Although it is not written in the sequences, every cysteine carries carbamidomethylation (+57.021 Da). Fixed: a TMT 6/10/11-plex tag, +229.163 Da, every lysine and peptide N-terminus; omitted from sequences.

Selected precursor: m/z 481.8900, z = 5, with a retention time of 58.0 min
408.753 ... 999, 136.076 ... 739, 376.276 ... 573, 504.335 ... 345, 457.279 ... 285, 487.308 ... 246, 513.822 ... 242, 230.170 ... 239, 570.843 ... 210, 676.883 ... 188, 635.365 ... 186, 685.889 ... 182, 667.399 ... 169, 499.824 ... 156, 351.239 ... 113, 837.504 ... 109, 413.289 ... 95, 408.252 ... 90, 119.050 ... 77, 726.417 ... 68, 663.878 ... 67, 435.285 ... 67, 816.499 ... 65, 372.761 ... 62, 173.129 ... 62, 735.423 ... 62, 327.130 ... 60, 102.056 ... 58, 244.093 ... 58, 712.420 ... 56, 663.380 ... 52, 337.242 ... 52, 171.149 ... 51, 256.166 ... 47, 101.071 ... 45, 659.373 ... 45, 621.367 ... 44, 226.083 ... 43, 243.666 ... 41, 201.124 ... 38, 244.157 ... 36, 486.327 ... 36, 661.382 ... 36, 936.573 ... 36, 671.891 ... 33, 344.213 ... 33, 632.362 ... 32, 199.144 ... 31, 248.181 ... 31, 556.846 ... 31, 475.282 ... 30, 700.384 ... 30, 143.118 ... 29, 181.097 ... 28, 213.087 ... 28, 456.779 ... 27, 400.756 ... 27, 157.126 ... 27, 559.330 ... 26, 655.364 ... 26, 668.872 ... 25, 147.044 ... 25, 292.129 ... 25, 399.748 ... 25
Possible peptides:
  NKDPLNETVVGLYQK | 99%
Modified residues: only the fixed ones
Chemical formula: C100[13C]12H184N23[15N]3O31
Theoretical neutral mass: 2404.3934 Da
Intensity explained: 80%
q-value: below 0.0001
Measured neutral mass: 2404.414 Da
Annotation:
408.753 ... 999 b3 2+, 136.076 ... 739 imm. Y, 376.276 ... 573 y1, 504.335 ... 345 y2, 457.279 ... 285 b4 2+, 487.308 ... 246 y2-NH3, 513.822 ... 242 b5 2+, 230.170 ... 239 intact tag, 570.843 ... 210 b6 2+, 676.883 ... 188 b8-H2O 2+, 635.365 ... 186 b7 2+, 685.889 ... 182 b8 2+, 667.399 ... 169 y3, 499.824 ... 156 ?, 351.239 ... 113 b2 2+, 837.504 ... 109 y5, 413.289 ... 95 ?, 408.252 ... 90 ?, 119.050 ... 77 ?, 726.417 ... 68 b9-H2O 2+, 663.878 ... 67 ?, 435.285 ... 67 ?, 816.499 ... 65 b3, 372.761 ... 62 ?, 173.129 ... 62 internal TV-CO, 735.423 ... 62 b9 2+, 327.130 ... 60 ?, 102.056 ... 58 imm. E, 244.093 ... 58 internal NE, 712.420 ... 56 ?, 663.380 ... 52 ?, 337.242 ... 52 ?, 171.149 ... 51 internal VV-CO, 256.166 ... 47 internal VVG, 101.071 ... 45 imm. Q, 659.373 ... 45 ?, 621.367 ... 44 ?, 226.083 ... 43 internal NE-H2O, 243.666 ... 41 ?, 201.124 ... 38 internal TV, 244.157 ... 36 y2-NH3 2+, 486.327 ... 36 y2-H2O, 661.382 ... 36 ?, 936.573 ... 36 y6, 671.891 ... 33 ?, 344.213 ... 33 b1, 632.362 ... 32 ?, 199.144 ... 31 internal VV, 248.181 ... 31 ?, 556.846 ... 31 ?, 475.282 ... 30 ?, 700.384 ... 30 ?, 143.118 ... 29 ?, 181.097 ... 28 ?, 213.087 ... 28 internal DP, 456.779 ... 27 ?, 400.756 ... 27 ?, 157.126 ... 27 ?, 559.330 ... 26 ?, 655.364 ... 26 ?, 668.872 ... 25 ?, 147.044 ... 25 ?, 292.129 ... 25 internal YQ, 399.748 ... 25 b3-H2O 2+

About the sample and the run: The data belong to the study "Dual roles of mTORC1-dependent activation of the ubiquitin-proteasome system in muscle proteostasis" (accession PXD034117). The sample is from Mus musculus. The sample: material: skeletal muscle. For digestion, trypsin was used. Run on Q Exactive HF.